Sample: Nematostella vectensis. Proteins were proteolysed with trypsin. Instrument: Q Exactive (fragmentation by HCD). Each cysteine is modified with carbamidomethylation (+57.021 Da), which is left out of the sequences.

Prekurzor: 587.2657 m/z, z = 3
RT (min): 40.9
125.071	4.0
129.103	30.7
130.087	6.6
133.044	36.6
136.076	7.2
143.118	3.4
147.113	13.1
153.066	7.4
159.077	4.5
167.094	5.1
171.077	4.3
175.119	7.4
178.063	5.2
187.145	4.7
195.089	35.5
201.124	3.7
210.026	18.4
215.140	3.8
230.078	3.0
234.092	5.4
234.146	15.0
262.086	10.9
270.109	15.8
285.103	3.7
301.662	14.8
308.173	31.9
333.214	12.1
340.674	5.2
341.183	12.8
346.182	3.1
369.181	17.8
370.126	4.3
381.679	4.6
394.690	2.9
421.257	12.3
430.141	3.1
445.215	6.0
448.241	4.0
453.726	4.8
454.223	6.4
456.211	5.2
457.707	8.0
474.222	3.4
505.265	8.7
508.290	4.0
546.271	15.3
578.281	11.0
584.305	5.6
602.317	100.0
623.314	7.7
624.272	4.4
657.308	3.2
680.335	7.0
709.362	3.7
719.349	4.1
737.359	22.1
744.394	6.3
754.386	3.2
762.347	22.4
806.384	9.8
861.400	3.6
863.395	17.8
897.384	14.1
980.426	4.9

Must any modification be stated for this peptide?
No modification to report.

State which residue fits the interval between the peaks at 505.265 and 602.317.
Measured gap 97.052 versus residue mass 97.053: a match to proline (P).

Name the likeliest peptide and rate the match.
GHIISDGGCTCPGDVSK (almost certain, 99%)

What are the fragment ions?
147.113 y1 +K; 234.146 y2 +S; 333.214 y3 +V; 448.241 y4 +D; 505.265 y5 +G; 602.317 y6 +P; 301.662 y6++; 762.347 y7 +C; 381.679 y7++; 863.395 y8 +T; 195.089 b2 +GH; 308.173 b3 +I; 421.257 b4 +I; 508.290 b5 +S; 623.314 b6 +D; 680.335 b7 +G; 340.674 b7++; 737.359 b8 +G; 369.181 b8++; 897.384 b9 +C; 129.103 y1-H2O; 130.087 y1-NH3; 584.305 y6-H2O; 719.349 b8-H2O; 980.426 b10-H2O; 167.094 a2; 709.362 a8; 201.124 int. IS; 230.078 int. DGG; 234.092 int. CT-CO; 262.086 int. CT; 270.109 int. PGD; 430.141 int. CPGD; 456.211 int. PGDVS; 133.044 C(cam) immonium

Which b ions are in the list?
b2, b3, b4, b5, b6, b7, b8 and b9.

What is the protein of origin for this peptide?
GMP reductase (NEMVEDRAFT_v1g227565, A7SWU4), residues 216 to 232.

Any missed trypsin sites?
Zero missed sites.